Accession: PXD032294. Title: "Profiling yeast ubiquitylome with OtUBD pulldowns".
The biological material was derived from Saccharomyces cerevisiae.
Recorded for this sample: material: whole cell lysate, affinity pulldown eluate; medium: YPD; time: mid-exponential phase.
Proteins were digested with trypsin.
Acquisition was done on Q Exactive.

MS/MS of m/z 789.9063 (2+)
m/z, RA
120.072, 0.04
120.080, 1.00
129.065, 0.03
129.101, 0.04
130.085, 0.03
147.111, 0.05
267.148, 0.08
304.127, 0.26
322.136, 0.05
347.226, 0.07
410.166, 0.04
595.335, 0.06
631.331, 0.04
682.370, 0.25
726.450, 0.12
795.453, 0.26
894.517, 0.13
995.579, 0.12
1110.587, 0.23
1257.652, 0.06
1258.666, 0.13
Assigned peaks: 147.111 = y1, 347.226 = y3, 595.335 = y5, 682.370 = y6, 795.453 = y7, 894.517 = y8, 995.579 = y9, 1110.587 = y10, 1257.652 = y11, 322.136 = b3, 129.101 = y1-H2O, 130.085 = y1-NH3, 304.127 = b3-H2O, 410.166 = int(FFD), 120.080 = F immonium
Possible sequences:
  SSFFDTVLSTFSLK (very high)
Modified residues: none | Elemental formula: C74H111N15O23 | Error: +0.2 ppm | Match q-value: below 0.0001 | Protein: Membrane-anchored lipid-binding protein LAM6 (LAM6, Q08001) | Protein positions: 126-139 | Residues the ladder does not order: S1-F3, T10-F11, S12-L13